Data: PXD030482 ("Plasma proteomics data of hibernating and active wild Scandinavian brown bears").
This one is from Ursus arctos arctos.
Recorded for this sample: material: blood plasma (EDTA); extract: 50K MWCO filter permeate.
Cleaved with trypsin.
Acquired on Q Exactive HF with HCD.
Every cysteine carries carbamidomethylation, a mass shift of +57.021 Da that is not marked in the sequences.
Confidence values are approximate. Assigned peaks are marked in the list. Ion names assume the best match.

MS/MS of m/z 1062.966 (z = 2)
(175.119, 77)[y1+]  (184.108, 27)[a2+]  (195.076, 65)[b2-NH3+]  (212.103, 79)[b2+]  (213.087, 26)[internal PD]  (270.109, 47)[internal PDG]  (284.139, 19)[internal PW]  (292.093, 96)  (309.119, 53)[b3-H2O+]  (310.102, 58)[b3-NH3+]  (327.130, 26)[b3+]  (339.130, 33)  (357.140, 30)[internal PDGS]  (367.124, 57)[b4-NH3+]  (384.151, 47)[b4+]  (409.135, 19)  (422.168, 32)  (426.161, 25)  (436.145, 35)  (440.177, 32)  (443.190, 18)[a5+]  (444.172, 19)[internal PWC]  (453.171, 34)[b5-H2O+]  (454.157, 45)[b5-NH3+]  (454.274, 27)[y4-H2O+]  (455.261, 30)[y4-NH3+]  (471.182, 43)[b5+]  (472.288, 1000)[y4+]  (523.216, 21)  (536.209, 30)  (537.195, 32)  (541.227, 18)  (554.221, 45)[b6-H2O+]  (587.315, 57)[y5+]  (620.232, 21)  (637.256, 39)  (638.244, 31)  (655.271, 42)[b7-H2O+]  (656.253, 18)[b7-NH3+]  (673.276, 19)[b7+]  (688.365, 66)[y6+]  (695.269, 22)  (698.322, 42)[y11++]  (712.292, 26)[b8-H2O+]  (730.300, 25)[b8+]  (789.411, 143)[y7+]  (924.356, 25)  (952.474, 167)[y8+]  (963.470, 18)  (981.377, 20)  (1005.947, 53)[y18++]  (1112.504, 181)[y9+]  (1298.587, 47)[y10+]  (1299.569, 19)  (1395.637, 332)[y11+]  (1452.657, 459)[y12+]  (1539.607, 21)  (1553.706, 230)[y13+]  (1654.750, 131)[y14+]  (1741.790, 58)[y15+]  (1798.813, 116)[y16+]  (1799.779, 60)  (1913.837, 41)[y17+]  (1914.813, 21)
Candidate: NPDGSTTGPWCYTTDPTVR
Confidence in the match: 99%
Other candidates: n/a
Chemical formula: C90H133N25O33S | Monoisotopic mass: 2123.9218 Da | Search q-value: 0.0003 | Order taken from the database: P16-V18